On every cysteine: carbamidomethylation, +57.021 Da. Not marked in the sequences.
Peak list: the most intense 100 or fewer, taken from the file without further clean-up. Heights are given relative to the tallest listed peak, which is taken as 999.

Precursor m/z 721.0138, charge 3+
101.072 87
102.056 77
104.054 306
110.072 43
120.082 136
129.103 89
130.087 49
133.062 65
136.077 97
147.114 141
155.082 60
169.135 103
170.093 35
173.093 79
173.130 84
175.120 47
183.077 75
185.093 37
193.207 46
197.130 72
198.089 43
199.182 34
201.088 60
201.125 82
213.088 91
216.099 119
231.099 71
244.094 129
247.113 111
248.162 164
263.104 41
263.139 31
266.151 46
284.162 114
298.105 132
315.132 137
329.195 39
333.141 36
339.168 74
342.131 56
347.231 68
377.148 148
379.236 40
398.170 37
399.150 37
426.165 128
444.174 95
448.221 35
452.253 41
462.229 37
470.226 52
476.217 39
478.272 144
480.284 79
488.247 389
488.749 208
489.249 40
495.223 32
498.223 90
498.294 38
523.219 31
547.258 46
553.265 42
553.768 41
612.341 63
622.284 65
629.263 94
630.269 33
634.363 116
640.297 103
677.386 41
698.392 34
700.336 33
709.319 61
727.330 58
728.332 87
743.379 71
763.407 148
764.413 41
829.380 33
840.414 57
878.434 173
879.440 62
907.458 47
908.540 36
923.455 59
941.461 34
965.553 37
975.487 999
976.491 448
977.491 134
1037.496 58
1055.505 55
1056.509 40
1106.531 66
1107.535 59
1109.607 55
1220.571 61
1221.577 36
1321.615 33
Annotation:
y1 +K 147.114
y2 +T 248.162
y3 +V 347.231
y4 +M 478.272
y6 +GV 634.363
y7 +E 763.407
y8 +D 878.434
y9 +P 975.487
y9^2 488.247
y10 +M 1106.531
y11 +N 1220.571
y12 +T 1321.615
y17^2 923.455
b2 +EA 201.088
b4 +DQ 444.174
b6 +PV 640.297
b7 +S 727.330
b8 +L 840.414
b9 +T 941.461
b10 +N 1055.505
y1-H2O 129.103
y1-NH3 130.087
b2-H2O 183.077
b3-H2O 298.105
b4-H2O 426.165
b5-H2O 523.219
b6-H2O 622.284
b7-H2O 709.319
b10-H2O 1037.496
a1 102.056
a2 173.093
internal PV-CO 169.135
internal SL-CO 173.130
internal PD-CO 185.093
internal PV 197.130
internal TN-H2O 198.089
internal SL 201.125
internal PD 213.088
internal TN 216.099
internal DQ 244.094
internal PVS-H2O 266.151
internal PVS 284.162
internal ADQ 315.132
internal PDE 342.131
internal PDEG 399.150
internal PDEGV 498.223
internal PVSLT 498.294
internal PVSLTN 612.341
internal PDEGVM 629.263
Q immonium 101.072
M immonium 104.054
y9^2 13C 488.749
y9^2 13C2 489.249
internal PDEGVM 13C 630.269
y7 13C 764.413
y8 13C 879.440
y9 13C 976.491
y9 13C2 977.491
b10 13C 1056.509
y10 13C 1107.535
y11 13C 1221.577
Putative peptide: EADQPVSLTNMPDEGVMVTK - 99%
Theoretical neutral mass: 2160.0079 Da; Matched intensity: 76%; Source protein: Interleukin-1 receptor antagonist protein (IL1RN, P18510); Position in protein: 151-170

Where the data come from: The sample comes from Homo sapiens. Conditions of this sample: material: saliva; clinical group: healthy; fraction: 3. Fragmented using HCD.